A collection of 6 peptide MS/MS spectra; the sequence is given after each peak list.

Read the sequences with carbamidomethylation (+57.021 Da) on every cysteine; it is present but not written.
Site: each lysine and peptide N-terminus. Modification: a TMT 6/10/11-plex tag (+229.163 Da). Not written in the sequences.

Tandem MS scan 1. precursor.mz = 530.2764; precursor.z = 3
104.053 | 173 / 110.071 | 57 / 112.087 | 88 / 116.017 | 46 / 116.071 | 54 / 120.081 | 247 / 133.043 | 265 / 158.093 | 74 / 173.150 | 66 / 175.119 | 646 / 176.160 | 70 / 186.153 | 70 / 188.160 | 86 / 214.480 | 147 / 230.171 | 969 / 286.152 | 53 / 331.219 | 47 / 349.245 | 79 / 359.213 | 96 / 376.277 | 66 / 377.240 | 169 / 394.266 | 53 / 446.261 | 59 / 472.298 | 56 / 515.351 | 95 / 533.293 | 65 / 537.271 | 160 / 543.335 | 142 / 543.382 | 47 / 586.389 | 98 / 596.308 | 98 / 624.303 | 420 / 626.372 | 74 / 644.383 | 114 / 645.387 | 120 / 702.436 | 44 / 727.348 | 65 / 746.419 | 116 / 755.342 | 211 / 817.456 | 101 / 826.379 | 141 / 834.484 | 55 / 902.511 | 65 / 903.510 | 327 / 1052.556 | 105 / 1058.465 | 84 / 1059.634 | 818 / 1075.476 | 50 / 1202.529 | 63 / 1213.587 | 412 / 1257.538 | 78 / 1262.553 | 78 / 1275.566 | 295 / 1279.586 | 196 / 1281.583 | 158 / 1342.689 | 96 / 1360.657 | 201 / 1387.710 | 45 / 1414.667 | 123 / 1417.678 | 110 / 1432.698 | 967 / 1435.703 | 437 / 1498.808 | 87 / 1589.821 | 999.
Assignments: 175.119 y1+ +R | 834.484 y5+ | 1052.556 y7+ +SM | 377.240 b1+ +F | 537.271 b2+ +C | 624.303 b3+ +S | 755.342 b4+ +M | 826.379 b5+ +A | 158.093 y1-NH3+ | 515.351 y2-NH3+ | 586.389 y3-NH3+ | 746.419 y4-NH3+ | 817.456 y5-NH3+ | 349.245 a1+ | 596.308 a3+ | 727.348 a4+ | 104.053 Imm-M | 112.087 Imm-R-NH3 | 120.081 Imm-F | 133.043 Imm-C(cam) | 230.171 whole tag
Match: FCSMACAKR (prob. 0.99)
Monoisotopic mass: 1587.8090 Da
Intensity explained: 37%
Bond coverage: 6 of 8
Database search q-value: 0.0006
Species: Homo sapiens

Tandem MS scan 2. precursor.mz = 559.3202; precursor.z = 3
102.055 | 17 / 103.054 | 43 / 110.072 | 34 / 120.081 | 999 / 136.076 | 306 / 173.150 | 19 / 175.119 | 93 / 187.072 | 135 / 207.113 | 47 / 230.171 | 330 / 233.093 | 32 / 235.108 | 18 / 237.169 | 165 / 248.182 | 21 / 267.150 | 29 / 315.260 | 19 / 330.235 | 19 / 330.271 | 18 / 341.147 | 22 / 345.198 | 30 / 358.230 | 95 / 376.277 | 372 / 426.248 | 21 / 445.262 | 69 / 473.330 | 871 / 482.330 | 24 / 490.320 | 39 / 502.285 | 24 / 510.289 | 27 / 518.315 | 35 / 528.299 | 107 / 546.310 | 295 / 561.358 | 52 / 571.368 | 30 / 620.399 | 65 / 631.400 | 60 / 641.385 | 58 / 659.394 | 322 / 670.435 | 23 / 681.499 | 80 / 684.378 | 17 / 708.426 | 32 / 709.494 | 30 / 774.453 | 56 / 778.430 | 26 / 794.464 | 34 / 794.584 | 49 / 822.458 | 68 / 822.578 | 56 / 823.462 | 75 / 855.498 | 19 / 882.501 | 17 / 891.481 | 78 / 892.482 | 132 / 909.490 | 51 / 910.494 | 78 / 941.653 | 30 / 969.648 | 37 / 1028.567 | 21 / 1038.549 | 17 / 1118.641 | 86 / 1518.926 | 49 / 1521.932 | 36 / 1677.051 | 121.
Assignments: 376.277 y1+ +K | 473.330 y2+ +P | 237.169 y2++ | 620.399 y3+ +F | 358.230 b1+ +Q | 445.262 b2+ +S | 546.310 b3+ +T | 659.394 b4+ +L | 822.458 b5+ +Y | 909.490 b6+ +S | 528.299 b3-H2O+ | 641.385 b4-H2O+ | 891.481 b6-H2O+ | 1038.549 b7-H2O+ | 330.235 a1+ | 518.315 a3+ | 631.400 a4+ | 794.464 a5+ | 207.113 SF-CO internal | 235.108 SF internal | 120.081 Imm-F | 136.076 Imm-Y | 230.171 whole tag
Match: QSTLYSFFPK (prob. 0.99)
Monoisotopic mass: 1674.9387 Da
Intensity explained: 71%
Bond coverage: 9 of 9
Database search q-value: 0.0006
Species: Homo sapiens

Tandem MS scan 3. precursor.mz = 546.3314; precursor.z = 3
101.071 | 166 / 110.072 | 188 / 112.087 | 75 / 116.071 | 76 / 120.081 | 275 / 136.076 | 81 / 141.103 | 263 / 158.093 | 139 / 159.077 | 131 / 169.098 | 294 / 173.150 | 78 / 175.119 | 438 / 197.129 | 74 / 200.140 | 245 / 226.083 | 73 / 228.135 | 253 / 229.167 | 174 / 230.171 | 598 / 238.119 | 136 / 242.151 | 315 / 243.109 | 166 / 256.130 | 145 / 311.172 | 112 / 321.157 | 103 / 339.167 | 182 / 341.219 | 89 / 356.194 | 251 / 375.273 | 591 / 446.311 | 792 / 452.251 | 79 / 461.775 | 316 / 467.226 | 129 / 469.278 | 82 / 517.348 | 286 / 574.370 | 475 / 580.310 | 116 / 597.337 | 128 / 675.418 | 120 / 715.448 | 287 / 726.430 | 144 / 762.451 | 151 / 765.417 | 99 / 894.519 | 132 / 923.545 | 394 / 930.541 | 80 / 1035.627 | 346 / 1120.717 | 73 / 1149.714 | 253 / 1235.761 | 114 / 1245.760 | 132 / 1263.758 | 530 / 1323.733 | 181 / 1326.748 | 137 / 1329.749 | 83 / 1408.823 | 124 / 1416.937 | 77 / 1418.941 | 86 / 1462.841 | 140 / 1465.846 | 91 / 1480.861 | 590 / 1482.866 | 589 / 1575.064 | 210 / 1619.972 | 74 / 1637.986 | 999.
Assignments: 175.119 y1+ +R | 715.448 y6+ | 461.775 b4++ | 1035.627 b5+ +L | 158.093 y1-NH3+ | 112.087 Imm-R-NH3 | 136.076 Imm-Y | 230.171 whole tag
Match: YGKDLLNLSR (prob. 0.90)
Monoisotopic mass: 1635.9714 Da
Intensity explained: 16%
Bond coverage: 3 of 9
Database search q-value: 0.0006
Species: Homo sapiens

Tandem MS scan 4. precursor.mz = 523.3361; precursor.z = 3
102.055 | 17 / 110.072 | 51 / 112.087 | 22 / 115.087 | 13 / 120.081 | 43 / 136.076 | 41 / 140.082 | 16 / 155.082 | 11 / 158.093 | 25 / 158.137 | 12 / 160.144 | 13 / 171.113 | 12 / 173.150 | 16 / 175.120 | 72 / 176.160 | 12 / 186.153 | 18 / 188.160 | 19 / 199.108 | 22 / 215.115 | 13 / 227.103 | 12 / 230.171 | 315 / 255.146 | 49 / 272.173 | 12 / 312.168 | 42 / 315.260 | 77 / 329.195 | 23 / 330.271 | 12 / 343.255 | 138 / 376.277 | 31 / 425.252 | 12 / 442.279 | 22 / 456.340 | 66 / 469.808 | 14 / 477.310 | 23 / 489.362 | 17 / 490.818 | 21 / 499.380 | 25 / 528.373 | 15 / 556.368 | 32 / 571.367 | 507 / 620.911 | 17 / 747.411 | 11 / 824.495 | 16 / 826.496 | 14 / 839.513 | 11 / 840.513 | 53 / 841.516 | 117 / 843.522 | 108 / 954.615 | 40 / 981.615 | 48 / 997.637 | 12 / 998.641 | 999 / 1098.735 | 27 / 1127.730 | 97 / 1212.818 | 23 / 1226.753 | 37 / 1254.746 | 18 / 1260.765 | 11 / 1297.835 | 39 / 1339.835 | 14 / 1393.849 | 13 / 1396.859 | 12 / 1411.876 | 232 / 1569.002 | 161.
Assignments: 175.120 y1+ +R | 272.173 y2+ +P | 329.195 y3+ +G | 442.279 y4+ +L | 997.637 y7+ +PTK | 343.255 b1+ +I | 456.340 b2+ +L | 571.367 b3+ +D | 158.093 y1-NH3+ | 255.146 y2-NH3+ | 312.168 y3-NH3+ | 425.252 y4-NH3+ | 315.260 a1+ | 528.373 KLG internal | 556.368 PTK internal | 112.087 Imm-R-NH3 | 230.171 whole tag
Match: ILDPTKLGPR (prob. 0.99)
Monoisotopic mass: 1566.9863 Da
Intensity explained: 36%
Bond coverage: 7 of 9
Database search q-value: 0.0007
Species: Homo sapiens

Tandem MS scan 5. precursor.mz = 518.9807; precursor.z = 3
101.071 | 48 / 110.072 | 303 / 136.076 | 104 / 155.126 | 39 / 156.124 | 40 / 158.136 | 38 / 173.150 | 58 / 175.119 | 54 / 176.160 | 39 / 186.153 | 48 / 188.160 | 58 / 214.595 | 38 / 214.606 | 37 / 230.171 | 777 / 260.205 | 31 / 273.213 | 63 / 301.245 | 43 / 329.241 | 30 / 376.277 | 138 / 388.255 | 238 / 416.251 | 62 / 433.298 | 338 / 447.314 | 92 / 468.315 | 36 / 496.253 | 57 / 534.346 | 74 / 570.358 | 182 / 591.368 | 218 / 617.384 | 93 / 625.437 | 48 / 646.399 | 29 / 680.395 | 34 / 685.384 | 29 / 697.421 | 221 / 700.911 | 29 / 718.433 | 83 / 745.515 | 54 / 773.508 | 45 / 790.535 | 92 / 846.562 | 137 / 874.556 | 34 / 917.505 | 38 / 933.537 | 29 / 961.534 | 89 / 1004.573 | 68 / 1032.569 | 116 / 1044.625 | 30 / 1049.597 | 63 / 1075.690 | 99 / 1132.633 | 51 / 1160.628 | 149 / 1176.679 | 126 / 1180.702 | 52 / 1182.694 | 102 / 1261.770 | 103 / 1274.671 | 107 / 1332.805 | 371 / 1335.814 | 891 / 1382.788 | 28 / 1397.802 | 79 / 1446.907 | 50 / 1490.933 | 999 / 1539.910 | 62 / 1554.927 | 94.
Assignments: 376.277 y1+ +K | 447.314 y2+ +A | 534.346 y3+ +S | 416.251 b1+ +W | 773.508 b2+ +K | 874.556 b3+ +T | 617.384 y4-CH4SO+ | 718.433 y5-CH4SO+ | 1075.690 y6-CH4SO+ | 1004.573 b4-NH3+ | 1044.625 b5-CH4SO+ | 388.255 a1+ | 745.515 a2+ | 846.562 a3+ | 1554.927 precursor+ | 230.171 whole tag
Match: WKTM[Oxidation]SAK (prob. 0.90)
Monoisotopic mass: 1553.9208 Da
Intensity explained: 26%
Bond coverage: 6 of 6
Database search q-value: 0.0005

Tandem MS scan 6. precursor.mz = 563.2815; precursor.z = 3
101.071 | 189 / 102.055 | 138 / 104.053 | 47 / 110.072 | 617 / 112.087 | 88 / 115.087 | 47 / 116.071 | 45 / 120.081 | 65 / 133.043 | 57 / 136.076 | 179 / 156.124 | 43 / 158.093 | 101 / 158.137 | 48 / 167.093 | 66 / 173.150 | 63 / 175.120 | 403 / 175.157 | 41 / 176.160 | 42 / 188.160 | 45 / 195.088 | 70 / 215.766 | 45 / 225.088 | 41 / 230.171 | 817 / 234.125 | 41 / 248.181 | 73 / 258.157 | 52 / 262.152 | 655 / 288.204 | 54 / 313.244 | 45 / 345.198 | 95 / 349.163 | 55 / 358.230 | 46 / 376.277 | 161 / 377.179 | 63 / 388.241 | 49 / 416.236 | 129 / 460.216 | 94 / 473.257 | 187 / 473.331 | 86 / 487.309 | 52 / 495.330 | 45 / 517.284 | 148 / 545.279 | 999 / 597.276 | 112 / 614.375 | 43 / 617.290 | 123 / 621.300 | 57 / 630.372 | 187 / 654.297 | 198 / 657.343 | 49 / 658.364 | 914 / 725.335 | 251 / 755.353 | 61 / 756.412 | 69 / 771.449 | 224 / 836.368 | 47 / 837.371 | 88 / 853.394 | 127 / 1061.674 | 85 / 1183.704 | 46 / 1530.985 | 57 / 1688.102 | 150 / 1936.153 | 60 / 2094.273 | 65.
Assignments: 175.120 y1+ +R | 262.152 y2+ +S | 377.179 y3+ +D | 345.198 b1+ +D | 416.236 b2+ +A | 545.279 b3+ +E | 658.364 b4+ +L | 771.449 b5+ +I | 158.093 y1-NH3+ | 460.216 y4-CH4SO+ | 597.276 y5-CH4SO+ | 654.297 y6-CH4SO+ | 725.335 y7-CH4SO+ | 853.394 y8-CH4SO+ | 388.241 a2+ | 517.284 a3+ | 630.372 a4+ | 167.093 GH-CO internal | 195.088 GH internal | 101.071 Imm-Q | 102.055 Imm-E | 104.053 Imm-M | 110.072 Imm-H | 112.087 Imm-R-NH3 | 230.171 whole tag
Match: DAELIQAGHM[Oxidation]DSR (prob. 0.99)
Monoisotopic mass: 1686.8198 Da
Intensity explained: 72%
Bond coverage: 8 of 12
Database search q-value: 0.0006
Species: Homo sapiens

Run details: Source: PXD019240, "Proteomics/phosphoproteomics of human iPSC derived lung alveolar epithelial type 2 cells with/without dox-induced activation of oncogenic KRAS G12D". The sample was prepared from Homo sapiens. Proteins were cut into peptides with trypsin. The instrument used was Q Exactive HF-X. Charge deconvolution was applied to those fragments whose charge was readable.